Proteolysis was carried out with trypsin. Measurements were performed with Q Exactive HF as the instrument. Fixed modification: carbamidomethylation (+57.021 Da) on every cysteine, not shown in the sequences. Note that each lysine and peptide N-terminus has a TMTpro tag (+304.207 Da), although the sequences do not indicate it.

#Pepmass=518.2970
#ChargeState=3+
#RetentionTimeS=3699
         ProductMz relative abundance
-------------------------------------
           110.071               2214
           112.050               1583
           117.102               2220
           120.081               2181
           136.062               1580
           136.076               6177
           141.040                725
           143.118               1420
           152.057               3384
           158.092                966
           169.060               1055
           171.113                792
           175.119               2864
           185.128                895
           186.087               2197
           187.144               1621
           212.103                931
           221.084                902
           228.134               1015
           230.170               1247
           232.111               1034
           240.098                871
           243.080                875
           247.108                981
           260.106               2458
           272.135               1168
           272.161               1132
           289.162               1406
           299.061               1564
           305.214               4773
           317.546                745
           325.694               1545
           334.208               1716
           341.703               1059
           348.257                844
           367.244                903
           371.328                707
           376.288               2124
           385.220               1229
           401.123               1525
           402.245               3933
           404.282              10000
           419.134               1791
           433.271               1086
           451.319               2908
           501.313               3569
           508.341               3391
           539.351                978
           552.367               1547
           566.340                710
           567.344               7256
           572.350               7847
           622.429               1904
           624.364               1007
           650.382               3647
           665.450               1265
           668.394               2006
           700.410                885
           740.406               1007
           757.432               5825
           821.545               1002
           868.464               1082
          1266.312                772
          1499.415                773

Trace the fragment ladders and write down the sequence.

For precursor m/z 518.2970 and charge 3+: neutral mass 1551.869 Da.

y ions in order from the C-terminus, measured from water plus a proton (19.018):
y1 175.119: +156.101 = R
y2 289.162: +114.043 = N
y3 402.245: +113.083 = L/I
y4 501.313: +99.068 = V
y5 572.350: +71.037 = A
y6 700.410: +128.060 = Q
y7 757.432: +57.022 = G
From the last y ion to the intact peptide (MH+): 795.44 = a gap (residues unknown)

Beginning at a proton (1.007), read the b ions from the N-terminus:
b1 404.282: +403.275 = V with the terminal +304.21
b2 567.344: +163.062 = Y
b3 668.394: +101.050 = T

Given the precursor mass, the b ion at 668.394 and the y ion at 757.432 break bonds that are 128.06 apart: Q

The matching peptide is VYTQGQAVLNR; 1551.869 Da is its calculated mass. Caveat: nothing in these steps tells L from I.

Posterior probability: 99%
Fragment assignments: 175.12 is y1, 289.16 is y2, 402.25 is y3, 501.31 is y4, 572.35 is y5, 700.41 is y6, 757.43 is y7, 404.28 is b1, 567.34 is b2, 668.39 is b3, 158.09 is y1-NH3, 272.14 is y2-NH3, 385.22 is y3-NH3, 740.41 is y7-NH3, 868.46 is y8-NH3, 650.38 is b3-H2O, 376.29 is a1, 539.35 is a2, 143.12 is int. AV-CO, 171.11 is int. AV, 186.09 is int. QG, 228.13 is int. LN, 136.08 is Imm-Y, 305.21 is tag ion